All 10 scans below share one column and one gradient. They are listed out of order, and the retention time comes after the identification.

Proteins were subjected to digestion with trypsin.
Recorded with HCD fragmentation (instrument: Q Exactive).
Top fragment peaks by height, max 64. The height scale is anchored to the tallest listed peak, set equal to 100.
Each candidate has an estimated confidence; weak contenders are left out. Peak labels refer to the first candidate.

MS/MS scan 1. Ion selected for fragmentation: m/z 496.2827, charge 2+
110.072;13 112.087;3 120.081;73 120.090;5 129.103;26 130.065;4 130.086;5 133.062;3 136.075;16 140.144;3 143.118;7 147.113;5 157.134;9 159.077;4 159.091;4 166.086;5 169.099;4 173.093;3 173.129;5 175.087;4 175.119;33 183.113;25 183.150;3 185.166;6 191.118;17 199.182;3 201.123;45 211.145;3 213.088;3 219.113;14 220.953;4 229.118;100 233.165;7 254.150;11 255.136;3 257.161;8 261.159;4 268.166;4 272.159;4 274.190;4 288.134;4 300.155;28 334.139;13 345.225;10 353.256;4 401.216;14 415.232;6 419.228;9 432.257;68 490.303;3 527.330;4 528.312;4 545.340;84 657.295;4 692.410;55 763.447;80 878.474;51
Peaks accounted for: 175.119: y(1)+, 274.190: y(2)+, 345.225: y(3)+, 432.257: y(4)+, 545.340: y(5)+, 692.410: y(6)+, 763.447: y(7)+, 878.474: y(8)+, 229.118: b(2)+, 300.155: b(3)+, 257.161: y(2)-NH3+, 415.232: y(4)-NH3+, 527.330: y(5)-H2O+, 528.312: y(5)-NH3+, 201.123: a(2)+, 272.159: a(3)+, 159.077: int. SA, 191.118: int. AF-CO, 219.113: int. AF, 233.165: int. FL-CO, 261.159: int. FL, 334.139: int. DAF, 419.228: int. AFLS, 112.087: Imm-R-NH3, 120.081: Imm-F
Call: LDAFLSAVR
Conf.: 99%
tR = 40.9 min

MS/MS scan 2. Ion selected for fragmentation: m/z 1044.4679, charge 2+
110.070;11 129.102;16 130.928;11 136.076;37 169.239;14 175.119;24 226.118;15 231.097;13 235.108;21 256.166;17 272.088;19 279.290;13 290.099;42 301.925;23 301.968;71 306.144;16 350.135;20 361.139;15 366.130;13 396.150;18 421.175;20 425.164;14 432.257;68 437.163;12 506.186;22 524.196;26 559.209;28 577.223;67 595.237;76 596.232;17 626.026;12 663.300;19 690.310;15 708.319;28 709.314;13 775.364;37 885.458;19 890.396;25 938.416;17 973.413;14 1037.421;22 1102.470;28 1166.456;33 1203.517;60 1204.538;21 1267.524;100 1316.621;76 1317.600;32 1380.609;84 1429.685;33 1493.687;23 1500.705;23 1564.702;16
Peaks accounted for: 175.119: y(1)+, 432.257: y(4)+, 775.364: y(7)+, 890.396: y(8)+, 1037.421: y(9)+, 1267.524: y(11)+, 1380.609: y(12)+, 1493.687: y(13)+, 290.099: b(3)+, 524.196: b(5)+, 595.237: b(6)+, 708.319: b(7)+, 1102.470: y(10)-CH4SO+, 1203.517: y(11)-CH4SO+, 1429.685: y(13)-CH4SO+, 272.088: b(3)-H2O+, 506.186: b(5)-H2O+, 577.223: b(6)-H2O+, 690.310: b(7)-H2O+, 231.097: int. TE, 235.108: int. YA, 256.166: int. AAI, 306.144: int. YAA, 350.135: int. DYA, 366.130: int. SDY, 136.076: Imm-Y
Call: SSDYAAIITEM[Oxidation]DNNDGSLR
Conf.: 99%
tR = 39.6 min

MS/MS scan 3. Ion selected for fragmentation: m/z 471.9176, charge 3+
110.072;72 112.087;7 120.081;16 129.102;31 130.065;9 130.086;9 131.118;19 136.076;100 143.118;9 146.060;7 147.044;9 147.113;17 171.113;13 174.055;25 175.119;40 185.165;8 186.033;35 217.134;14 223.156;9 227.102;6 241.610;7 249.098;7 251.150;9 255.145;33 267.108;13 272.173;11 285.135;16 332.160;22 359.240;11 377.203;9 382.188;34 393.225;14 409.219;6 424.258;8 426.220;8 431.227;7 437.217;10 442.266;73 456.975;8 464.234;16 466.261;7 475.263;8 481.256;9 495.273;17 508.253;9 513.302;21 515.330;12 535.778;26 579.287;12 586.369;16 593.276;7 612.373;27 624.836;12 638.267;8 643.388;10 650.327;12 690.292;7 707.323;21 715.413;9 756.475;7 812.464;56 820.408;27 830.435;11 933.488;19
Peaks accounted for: 147.113: y(1)+, 377.203: y(3)+, 464.234: y(4)+, 593.276: y(5)+, 707.323: y(6)+, 820.408: y(7)+, 933.488: y(8)+, 535.778: y(9)++, 481.256: b(4)+, 129.102: y(1)-H2O+, 130.086: y(1)-NH3+, 690.292: y(6)-NH3+, 382.188: int. PFH, 495.273: int. PFHI, 110.072: Imm-H, 120.081: Imm-F
Call: VPFHIINESTEK
Conf.: 99%
tR = 27.9 min

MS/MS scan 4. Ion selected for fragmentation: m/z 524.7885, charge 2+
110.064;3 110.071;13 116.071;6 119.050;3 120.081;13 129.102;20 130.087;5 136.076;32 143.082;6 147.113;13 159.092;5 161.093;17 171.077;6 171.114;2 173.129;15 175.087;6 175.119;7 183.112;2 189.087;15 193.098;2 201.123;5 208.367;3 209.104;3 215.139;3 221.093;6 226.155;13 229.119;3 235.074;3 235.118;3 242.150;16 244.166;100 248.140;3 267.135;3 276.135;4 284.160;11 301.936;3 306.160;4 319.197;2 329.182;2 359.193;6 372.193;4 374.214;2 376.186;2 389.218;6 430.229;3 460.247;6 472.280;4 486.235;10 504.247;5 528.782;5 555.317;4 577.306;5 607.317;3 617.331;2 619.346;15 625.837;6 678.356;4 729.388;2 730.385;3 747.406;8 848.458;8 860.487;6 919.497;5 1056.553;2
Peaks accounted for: 147.113: y(1)+, 244.166: y(2)+, 359.193: y(3)+, 472.280: y(4)+, 619.346: y(5)+, 747.406: y(6)+, 860.487: y(7)+, 189.087: b(2)+, 430.229: b(4)+, 129.102: y(1)-H2O+, 130.087: y(1)-NH3+, 226.155: y(2)-H2O+, 729.388: y(6)-H2O+, 730.385: y(6)-NH3+, 171.077: b(2)-H2O+, 284.160: b(3)-H2O+, 161.093: a(2)+, 173.129: int. SL-CO, 183.112: int. SL-H2O, 201.123: int. SL, 229.119: int. ID, 242.150: int. LQ, 248.140: int. QF-CO, 276.135: int. QF, 329.182: int. SLQ, 376.186: int. FID, 389.218: int. LQF, 504.247: int. QFID, 120.081: Imm-F
Call: TSLQFIDPK
Conf.: 99%
tR = 35.6 min

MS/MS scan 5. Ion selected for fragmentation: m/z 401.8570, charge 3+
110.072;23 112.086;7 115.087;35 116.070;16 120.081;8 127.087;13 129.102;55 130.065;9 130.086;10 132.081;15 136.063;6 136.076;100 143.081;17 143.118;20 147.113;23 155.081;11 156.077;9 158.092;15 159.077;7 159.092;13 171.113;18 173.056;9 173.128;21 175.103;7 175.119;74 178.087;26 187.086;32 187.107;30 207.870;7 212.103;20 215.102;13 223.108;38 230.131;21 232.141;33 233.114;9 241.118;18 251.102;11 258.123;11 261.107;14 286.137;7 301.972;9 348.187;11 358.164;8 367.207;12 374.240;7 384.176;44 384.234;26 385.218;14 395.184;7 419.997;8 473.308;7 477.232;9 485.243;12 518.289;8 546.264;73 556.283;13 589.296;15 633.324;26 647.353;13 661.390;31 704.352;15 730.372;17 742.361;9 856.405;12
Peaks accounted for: 147.113: y(1)+, 348.187: y(3)+, 485.243: y(4)+, 556.283: y(5)+, 742.361: y(6)+, 856.405: y(7)+, 477.232: y(8)++, 251.102: b(2)+, 129.102: y(1)-H2O+, 130.086: y(1)-NH3+, 223.108: a(2)+, 395.184: int. WAH, 110.072: Imm-H, 136.076: Imm-Y, 159.092: Imm-W
Call: YSPNWAHSNK
Conf.: 99%
tR = 12.4 min

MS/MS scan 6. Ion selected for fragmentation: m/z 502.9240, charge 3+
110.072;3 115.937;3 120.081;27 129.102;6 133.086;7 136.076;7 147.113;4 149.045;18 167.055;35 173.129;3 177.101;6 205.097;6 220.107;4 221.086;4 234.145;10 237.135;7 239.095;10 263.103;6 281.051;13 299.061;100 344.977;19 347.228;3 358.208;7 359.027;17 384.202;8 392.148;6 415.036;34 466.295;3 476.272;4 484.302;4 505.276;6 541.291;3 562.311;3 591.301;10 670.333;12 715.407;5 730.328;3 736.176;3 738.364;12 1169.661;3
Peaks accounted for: 147.113: y(1)+, 234.145: y(2)+, 347.228: y(3)+, 476.272: y(4)+, 591.301: y(5)+, 738.364: y(6)+, 237.135: b(2)+, 384.202: b(3)+, 670.333: b(7)+, 129.102: y(1)-H2O+, 392.148: int. FDE, 110.072: Imm-H, 120.081: Imm-F
Call: VHFATGGVFDEISK
Conf.: 99%
tR = 39.4 min

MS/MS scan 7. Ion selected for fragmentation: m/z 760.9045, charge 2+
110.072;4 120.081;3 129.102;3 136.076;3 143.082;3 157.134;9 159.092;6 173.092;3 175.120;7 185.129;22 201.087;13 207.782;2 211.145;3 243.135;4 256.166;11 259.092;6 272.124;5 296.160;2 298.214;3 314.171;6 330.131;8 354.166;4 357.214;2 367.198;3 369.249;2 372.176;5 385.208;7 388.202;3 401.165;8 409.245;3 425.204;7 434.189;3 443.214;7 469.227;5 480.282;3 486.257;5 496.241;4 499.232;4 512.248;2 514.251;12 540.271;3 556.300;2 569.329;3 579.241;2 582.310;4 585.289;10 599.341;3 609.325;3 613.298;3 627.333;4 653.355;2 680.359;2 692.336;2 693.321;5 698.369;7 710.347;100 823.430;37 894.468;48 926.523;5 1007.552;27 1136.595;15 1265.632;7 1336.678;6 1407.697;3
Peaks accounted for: 175.120: y(1)+, 512.248: y(4)+, 613.298: y(5)+, 710.347: y(6)+, 823.430: y(7)+, 894.468: y(8)+, 1007.552: y(9)+, 1136.595: y(10)+, 1265.632: y(11)+, 1336.678: y(12)+, 1407.697: y(13)+, 185.129: b(2)+, 256.166: b(3)+, 385.208: b(4)+, 514.251: b(5)+, 627.333: b(6)+, 698.369: b(7)+, 692.336: y(6)-H2O+, 693.321: y(6)-NH3+, 367.198: b(4)-H2O+, 496.241: b(5)-H2O+, 609.325: b(6)-H2O+, 680.359: b(7)-H2O+, 157.134: a(2)+, 357.214: a(4)+, 486.257: a(5)+, 599.341: a(6)+, 143.082: int. AA, 173.092: int. AE-CO, 201.087: int. AE, 211.145: int. LP, 243.135: int. EL, 259.092: int. EE, 272.124: int. AAE, 296.160: int. ELA-H2O, 298.214: int. LAL, 314.171: int. ELA, 330.131: int. AEE, 354.166: int. EEL-H2O, 372.176: int. EEL, 401.165: int. AAEE, 443.214: int. AEEL, 136.076: Imm-Y
Call: LAAEELALPTSSYR
Conf.: 99%
tR = 42.0 min

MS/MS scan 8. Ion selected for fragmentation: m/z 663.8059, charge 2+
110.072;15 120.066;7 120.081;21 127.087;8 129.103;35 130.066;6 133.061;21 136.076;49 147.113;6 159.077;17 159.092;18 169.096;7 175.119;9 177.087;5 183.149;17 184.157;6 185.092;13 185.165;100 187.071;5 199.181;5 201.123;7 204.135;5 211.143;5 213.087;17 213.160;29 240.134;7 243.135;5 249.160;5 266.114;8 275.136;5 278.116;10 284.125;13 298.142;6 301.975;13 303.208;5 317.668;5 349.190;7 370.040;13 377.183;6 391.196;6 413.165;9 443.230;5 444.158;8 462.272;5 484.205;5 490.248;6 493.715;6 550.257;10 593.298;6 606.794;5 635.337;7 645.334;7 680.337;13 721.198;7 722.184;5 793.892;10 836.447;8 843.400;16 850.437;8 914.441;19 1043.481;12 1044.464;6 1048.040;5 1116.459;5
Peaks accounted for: 175.119: y(1)+, 680.337: y(6)+, 843.400: y(7)+, 914.441: y(8)+, 1043.481: y(9)+, 213.087: b(2)+, 284.125: b(3)+, 413.165: b(4)+, 484.205: b(5)+, 266.114: b(3)-H2O+, 185.092: a(2)+, 298.142: int. PAE, 120.081: Imm-F, 136.076: Imm-Y
Call: DPAEAYSAAEFR
Conf.: 99%
tR = 30.9 min

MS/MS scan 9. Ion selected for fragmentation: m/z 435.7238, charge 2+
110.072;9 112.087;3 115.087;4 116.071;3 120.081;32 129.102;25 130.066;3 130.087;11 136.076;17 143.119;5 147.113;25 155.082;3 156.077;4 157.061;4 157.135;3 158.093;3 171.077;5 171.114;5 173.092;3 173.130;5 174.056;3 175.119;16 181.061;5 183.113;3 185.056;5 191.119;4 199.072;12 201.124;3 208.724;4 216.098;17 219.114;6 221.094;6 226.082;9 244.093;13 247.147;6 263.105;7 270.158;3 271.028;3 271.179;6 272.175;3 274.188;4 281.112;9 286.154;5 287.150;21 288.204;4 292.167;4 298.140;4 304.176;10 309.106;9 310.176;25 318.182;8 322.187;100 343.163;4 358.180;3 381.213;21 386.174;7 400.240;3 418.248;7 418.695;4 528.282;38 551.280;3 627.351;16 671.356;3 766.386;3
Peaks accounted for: 147.113: y(1)+, 310.176: y(2)+, 381.213: y(3)+, 528.282: y(4)+, 627.351: y(5)+, 244.093: b(2)+, 343.163: b(3)+, 129.102: y(1)-H2O+, 130.087: y(1)-NH3+, 292.167: y(2)-H2O+, 226.082: b(2)-H2O+, 216.098: a(2)+, 318.182: int. VFA, 120.081: Imm-F, 136.076: Imm-Y
Call: NEVFAYK
Conf.: 98%
tR = 21.3 min

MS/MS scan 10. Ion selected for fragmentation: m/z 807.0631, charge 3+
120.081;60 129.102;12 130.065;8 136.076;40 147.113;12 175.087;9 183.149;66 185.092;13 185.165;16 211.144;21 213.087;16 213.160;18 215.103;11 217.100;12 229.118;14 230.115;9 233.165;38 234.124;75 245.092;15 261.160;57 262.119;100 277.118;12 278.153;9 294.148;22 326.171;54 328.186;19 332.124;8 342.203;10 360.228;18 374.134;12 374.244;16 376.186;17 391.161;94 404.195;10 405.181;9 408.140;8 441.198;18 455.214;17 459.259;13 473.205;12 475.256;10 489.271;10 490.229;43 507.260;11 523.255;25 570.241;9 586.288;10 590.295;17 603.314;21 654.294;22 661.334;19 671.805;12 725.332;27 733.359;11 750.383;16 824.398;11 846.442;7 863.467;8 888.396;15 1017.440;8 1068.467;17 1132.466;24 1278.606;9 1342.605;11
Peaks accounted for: 147.113: y(1)+, 294.148: y(2)+, 523.255: y(4)+, 654.294: y(5)+, 725.332: y(6)+, 888.396: y(7)+, 1017.440: y(8)+, 1132.466: y(9)+, 1342.605: y(11)+, 671.805: y(11)++, 262.119: b(2)+, 391.161: b(3)+, 490.229: b(4)+, 603.314: b(5)+, 750.383: b(6)+, 863.467: b(7)+, 129.102: y(1)-H2O+, 404.195: y(3)-H2O+, 405.181: y(3)-NH3+, 459.259: y(4)-CH4SO+, 590.295: y(5)-CH4SO+, 661.334: y(6)-CH4SO+, 824.398: y(7)-CH4SO+, 1068.467: y(9)-CH4SO+, 1278.606: y(11)-CH4SO+, 245.092: b(2)-NH3+, 374.134: b(3)-NH3+, 473.205: b(4)-NH3+, 586.288: b(5)-NH3+, 733.359: b(6)-NH3+, 846.442: b(7)-NH3+, 234.124: a(2)+, 183.149: int. PI-CO, 185.092: int. DP-CO, 185.165: int. VL-CO, 211.144: int. PI, 213.087: int. DP, 213.160: int. VL, 215.103: int. VD, 229.118: int. EV, 230.115: int. TQ, 233.165: int. LF-CO, 261.160: int. LF, 277.118: int. FE, 326.171: int. DPI, 328.186: int. LVD, 342.203: int. EVL, 360.228: int. VLF, 374.244: int. LFL, 376.186: int. FEV, 408.140: int. DEY, 441.198: int. DPID, 455.214: int. PIDE, 475.256: int. FLVD, 489.271: int. FEVL, 120.081: Imm-F, 136.076: Imm-Y
Call: NFEVLFLVDPIDEYAMTQM[Oxidation]K
Conf.: 98%
tR = 65.9 min